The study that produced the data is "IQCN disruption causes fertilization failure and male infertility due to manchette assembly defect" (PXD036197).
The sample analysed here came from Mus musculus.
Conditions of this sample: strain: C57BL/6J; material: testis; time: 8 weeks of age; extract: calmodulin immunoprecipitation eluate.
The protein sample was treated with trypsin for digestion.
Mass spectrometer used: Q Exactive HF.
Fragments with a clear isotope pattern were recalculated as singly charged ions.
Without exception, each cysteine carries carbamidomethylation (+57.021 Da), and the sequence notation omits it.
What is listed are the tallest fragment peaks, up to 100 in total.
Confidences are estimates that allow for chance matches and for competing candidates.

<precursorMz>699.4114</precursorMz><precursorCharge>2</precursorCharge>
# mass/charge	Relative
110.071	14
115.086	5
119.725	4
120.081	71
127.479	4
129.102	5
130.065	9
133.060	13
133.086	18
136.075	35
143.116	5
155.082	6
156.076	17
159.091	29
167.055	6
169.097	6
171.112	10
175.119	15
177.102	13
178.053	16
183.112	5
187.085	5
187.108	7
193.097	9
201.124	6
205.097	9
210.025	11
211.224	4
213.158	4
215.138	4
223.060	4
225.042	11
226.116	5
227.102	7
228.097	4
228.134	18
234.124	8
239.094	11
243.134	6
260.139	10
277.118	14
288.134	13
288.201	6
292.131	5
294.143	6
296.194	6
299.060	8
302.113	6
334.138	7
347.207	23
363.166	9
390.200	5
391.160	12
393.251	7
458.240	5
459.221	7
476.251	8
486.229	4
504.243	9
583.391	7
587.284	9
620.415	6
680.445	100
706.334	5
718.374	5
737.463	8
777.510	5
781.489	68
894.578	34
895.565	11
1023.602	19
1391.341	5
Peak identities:
175.12 y1
288.20 y2
583.39 y5
680.45 y6
781.49 y7
894.58 y8
171.11 b2
228.13 b3
504.24 b5
718.37 b7
486.23 b5-H2O
143.12 a2
476.25 a5
177.10 internal GF-CO
205.10 internal GF
213.16 internal VL
215.14 internal IT
243.13 internal EI
277.12 internal FE
296.19 internal PVV
334.14 internal GFE
390.20 internal FEI
391.16 internal GGFE
393.25 internal PPVV
120.08 immonium F
Leading candidate: LGGFEITPPVVLR (99%)
Molecular formula: C66H108N16O17
Precursor mass error: +0.3 ppm
Explained intensity: 50%
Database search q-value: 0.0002
Protein match: Nucleophosmin (Npm1, Q61937)
Residues: 89-101
Species: Mus musculus
Cleavage: one end was not made by the enzyme
Stretches of unproven order: L1-G2, F4-E5, P9-V11